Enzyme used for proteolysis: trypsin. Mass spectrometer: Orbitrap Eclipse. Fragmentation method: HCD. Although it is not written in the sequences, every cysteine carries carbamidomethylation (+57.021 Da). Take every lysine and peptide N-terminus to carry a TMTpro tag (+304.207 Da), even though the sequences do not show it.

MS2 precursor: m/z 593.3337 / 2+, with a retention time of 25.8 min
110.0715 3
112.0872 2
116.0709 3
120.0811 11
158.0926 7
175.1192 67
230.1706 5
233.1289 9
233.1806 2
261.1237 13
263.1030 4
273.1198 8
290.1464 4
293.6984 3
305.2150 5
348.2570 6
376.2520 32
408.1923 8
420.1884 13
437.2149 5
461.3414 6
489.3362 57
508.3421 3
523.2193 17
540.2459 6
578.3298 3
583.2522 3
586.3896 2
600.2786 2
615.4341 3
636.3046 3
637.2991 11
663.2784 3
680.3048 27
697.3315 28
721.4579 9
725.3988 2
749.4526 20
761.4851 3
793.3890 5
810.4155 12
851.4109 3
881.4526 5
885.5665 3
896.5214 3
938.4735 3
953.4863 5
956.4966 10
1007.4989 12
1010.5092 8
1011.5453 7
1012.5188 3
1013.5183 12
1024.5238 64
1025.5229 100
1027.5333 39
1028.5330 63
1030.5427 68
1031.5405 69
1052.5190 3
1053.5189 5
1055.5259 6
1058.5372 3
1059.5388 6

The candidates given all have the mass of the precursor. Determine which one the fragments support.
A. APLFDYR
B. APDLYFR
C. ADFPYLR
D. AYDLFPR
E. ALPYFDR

E. b and y ions matched in the spectrum: 6 for A, 4 for B, 4 for C, 4 for D and 12 for E.

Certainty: very strong
What each peak is:
| m/z | ion |
|---|---|
| 112.09 | R-NH3 immonium |
| 120.08 | F immonium |
| 158.09 | y1-NH3 |
| 175.12 | y1 |
| 273.12 | y2-NH3 |
| 290.15 | y2 |
| 305.22 | whole tag |
| 348.26 | a1 |
| 376.25 | b1 |
| 408.19 | internal PYF |
| 420.19 | y3-NH3 |
| 437.21 | y3 |
| 461.34 | a2 |
| 489.34 | b2 |
| 523.22 | internal PYFD |
| 583.25 | y4-NH3 |
| 586.39 | b3 |
| 600.28 | y4 |
| 680.30 | y5-NH3 |
| 697.33 | y5 |
| 721.46 | a4 |
| 749.45 | b4 |
| 793.39 | y6-NH3 |
| 810.42 | y6 |
| 896.52 | b5 |
| 1011.55 | b6 |